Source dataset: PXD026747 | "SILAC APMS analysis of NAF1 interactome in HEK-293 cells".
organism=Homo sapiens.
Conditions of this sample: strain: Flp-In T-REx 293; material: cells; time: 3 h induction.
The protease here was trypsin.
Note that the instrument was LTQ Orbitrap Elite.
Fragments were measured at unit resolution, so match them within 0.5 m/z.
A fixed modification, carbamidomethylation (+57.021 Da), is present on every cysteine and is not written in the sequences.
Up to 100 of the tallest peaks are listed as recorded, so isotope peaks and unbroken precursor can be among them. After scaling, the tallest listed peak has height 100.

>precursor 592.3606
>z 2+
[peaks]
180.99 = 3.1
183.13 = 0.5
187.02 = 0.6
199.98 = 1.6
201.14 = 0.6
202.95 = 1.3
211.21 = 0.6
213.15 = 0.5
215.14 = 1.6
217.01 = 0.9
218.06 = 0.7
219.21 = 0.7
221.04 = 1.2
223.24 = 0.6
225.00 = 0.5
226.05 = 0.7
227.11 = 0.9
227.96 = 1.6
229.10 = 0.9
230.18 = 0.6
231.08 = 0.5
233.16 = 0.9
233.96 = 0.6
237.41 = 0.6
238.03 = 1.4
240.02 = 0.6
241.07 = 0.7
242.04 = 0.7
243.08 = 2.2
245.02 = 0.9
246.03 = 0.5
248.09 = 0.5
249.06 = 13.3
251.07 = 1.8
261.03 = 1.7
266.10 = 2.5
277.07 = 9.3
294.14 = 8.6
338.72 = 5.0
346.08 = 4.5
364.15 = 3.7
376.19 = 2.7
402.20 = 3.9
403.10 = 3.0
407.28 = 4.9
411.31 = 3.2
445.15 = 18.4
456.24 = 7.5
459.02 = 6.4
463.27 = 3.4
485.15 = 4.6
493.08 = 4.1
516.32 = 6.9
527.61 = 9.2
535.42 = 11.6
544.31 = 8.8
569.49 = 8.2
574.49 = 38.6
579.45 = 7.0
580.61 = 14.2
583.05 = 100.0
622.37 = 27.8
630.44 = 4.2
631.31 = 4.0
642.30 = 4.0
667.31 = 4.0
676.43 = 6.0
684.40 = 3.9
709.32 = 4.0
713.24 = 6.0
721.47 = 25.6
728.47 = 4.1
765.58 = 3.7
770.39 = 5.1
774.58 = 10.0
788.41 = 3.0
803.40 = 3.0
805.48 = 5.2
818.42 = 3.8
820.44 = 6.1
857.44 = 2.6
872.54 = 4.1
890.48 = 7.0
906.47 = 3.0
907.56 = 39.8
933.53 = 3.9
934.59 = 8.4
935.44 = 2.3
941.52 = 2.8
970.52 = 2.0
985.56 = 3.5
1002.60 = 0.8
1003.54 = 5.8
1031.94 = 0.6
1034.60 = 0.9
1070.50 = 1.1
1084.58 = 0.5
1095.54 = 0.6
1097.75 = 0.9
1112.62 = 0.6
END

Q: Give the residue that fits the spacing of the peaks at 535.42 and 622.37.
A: The step is 86.95; serine (S) has residue mass 87.03 and matches it.

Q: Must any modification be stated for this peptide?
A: Yes, the peptide carries a heavy SILAC label on R10.

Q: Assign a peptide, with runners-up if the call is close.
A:
1. LYSVVSQLIR(+6.02) (0.99)

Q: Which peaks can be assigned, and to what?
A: 180.99 [y1+]; 249.06 [a2+]; 277.07 [b2+]; 294.14 [y2+]; 346.08 [b3-H2O+]; 364.15 [b3+]; 407.28 [y3+]; 445.15 [b4-H2O+]; 463.27 [b4+]; 535.42 [y4+]; 544.31 [b5-H2O+]; 583.05 [precursor-H2O++]; 622.37 [y5+]; 721.47 [y6+]; 803.40 [y7-NH3+]; 820.44 [y7+]; 872.54 [b8-H2O+]; 907.56 [y8+]; 985.56 [b9-H2O+]; 1003.54 [b9+]

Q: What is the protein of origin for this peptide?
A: Ubiquitin carboxyl-terminal hydrolase 9X (USP9X, Q93008), residues 2228 to 2237 (not unique: other genes encoding it, 1).